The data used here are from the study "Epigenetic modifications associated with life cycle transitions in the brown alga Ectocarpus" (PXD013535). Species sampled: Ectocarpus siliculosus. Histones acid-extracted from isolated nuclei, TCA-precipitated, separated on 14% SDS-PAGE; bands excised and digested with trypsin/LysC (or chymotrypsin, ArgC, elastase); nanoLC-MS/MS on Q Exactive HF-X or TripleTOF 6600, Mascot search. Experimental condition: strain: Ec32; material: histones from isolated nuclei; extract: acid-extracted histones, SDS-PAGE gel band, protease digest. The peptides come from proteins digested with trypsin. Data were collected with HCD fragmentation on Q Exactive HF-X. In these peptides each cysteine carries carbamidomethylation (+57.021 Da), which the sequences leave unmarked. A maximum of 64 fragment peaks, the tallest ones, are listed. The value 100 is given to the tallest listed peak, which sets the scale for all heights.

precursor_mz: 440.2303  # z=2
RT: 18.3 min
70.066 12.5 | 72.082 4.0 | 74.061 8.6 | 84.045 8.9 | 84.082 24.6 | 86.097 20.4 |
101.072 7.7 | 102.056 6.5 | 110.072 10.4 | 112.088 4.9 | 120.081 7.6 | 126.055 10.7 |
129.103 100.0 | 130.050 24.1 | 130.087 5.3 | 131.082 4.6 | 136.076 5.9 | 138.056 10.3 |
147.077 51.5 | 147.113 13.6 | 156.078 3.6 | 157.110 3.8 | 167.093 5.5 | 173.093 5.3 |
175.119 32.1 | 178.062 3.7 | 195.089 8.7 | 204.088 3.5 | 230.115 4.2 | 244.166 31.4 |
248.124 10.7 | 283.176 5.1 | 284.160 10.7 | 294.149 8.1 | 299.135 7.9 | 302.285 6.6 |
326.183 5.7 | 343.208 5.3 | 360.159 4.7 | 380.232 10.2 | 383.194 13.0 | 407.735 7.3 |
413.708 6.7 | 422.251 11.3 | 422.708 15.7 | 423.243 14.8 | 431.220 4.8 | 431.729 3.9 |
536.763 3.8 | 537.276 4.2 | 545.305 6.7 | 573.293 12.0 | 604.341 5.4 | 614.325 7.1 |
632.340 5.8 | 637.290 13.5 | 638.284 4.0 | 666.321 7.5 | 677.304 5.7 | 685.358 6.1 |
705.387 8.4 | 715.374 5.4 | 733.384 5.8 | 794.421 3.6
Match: RTLSSSTQ
Match confidence: less likely
Runners-up: -
Measured neutral mass: 878.446 Da
Matched peaks:
ion	m/z
y1	147.077
y2	248.124
b5	545.305
b6	632.340
b7	733.384
y1-NH3	130.050
y2-H2O	230.115
b6-H2O	614.325
b7-H2O	715.374
a6	604.341
a7	705.387
T immonium	74.061
Q-NH3 immonium	84.045
L/I immonium	86.097
Q immonium	101.072
R-NH3 immonium	112.088